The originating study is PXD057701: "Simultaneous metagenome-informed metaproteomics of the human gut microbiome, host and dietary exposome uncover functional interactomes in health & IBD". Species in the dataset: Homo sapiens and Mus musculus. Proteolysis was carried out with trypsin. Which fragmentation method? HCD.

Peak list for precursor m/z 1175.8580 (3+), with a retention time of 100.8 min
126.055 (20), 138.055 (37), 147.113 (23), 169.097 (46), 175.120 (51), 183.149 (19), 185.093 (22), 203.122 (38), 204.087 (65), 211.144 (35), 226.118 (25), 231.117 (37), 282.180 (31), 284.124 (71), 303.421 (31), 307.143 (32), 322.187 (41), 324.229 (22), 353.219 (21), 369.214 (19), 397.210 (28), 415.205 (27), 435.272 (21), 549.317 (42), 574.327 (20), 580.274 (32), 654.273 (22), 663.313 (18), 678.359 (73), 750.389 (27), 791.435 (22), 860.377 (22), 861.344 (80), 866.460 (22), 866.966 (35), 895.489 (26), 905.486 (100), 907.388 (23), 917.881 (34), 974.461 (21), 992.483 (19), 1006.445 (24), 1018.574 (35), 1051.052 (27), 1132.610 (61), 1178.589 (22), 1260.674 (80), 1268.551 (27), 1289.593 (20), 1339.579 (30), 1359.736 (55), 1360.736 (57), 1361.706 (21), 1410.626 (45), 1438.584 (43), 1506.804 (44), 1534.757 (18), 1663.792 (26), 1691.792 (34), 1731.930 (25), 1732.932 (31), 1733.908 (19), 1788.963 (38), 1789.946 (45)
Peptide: none found
Observed mass: 3524.552 Da